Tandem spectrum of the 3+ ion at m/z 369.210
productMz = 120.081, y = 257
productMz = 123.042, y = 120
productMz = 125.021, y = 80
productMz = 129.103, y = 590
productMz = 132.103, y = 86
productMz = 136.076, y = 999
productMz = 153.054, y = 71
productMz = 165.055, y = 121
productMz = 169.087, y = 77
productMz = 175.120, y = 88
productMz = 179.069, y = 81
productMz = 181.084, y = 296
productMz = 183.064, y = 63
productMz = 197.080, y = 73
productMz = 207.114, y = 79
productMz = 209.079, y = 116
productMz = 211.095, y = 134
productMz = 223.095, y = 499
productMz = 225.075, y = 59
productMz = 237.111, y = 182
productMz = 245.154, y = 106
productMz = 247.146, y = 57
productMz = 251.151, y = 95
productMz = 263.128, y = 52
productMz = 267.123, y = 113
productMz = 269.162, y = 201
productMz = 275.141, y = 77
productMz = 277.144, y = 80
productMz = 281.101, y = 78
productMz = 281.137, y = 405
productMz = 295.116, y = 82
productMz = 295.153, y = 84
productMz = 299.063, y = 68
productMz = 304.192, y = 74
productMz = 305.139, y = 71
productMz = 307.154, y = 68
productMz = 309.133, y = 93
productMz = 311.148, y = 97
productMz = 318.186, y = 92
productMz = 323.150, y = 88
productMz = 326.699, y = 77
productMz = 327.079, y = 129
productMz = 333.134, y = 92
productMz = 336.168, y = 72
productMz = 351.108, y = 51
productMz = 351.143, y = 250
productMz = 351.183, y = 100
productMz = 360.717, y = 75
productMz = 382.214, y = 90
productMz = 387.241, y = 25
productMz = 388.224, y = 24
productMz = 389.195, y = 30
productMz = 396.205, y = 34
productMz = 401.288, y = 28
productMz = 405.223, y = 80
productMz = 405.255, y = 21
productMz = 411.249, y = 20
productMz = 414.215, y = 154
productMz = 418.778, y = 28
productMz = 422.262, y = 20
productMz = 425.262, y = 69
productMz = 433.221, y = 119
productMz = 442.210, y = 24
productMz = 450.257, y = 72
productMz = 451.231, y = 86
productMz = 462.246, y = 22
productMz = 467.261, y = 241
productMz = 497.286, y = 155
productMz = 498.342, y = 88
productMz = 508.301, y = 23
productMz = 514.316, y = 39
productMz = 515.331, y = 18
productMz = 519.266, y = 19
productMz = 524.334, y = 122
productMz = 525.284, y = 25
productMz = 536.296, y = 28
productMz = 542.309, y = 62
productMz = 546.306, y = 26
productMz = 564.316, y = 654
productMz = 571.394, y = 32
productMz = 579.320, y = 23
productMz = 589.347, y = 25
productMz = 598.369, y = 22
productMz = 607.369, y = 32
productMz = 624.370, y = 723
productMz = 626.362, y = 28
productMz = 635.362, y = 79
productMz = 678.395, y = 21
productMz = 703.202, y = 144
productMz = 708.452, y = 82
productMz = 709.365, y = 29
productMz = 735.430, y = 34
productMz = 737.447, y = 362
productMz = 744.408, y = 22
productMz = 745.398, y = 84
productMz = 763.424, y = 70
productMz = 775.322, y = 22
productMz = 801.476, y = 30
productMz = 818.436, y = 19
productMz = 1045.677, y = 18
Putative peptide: KYLHPPTHL (confidence 99%)
PTMs: none | Formula: C53H80N14O12 | Calculated monoisotopic mass: 1104.6080 Da | Intensity explained: 26% | Bond coverage: 5 of 8 | Protein's organism: Homo sapiens | Neutral mass: 1104.608 Da | Residues whose order the peaks leave open: K1-L3, P6-T7
Ion assignments: 132.103 is y1 | 136.076 is immonium Y | 251.151 is y2-H2O | 269.162 is y2 | 275.141 is b2-NH3 | 336.168 is internal PTH | 387.241 is b3-H2O | 388.224 is b3-NH3 | 405.255 is b3 | 414.215 is internal YLH | 433.221 is internal HPPT | 467.261 is y4 | 514.316 is a4 | 525.284 is b4-NH3 | 542.309 is b4 | 546.306 is y5-H2O | 564.316 is y5

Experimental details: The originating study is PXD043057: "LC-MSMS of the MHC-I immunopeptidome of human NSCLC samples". The sample was sourced from Homo sapiens. Experimental condition: material: lung tumor tissue; clinical group: non-small cell lung carcinoma; extract: MHC class I immunoprecipitation (W6/32), eluted peptides. Protease digestion: not performed. Run on orbitrap.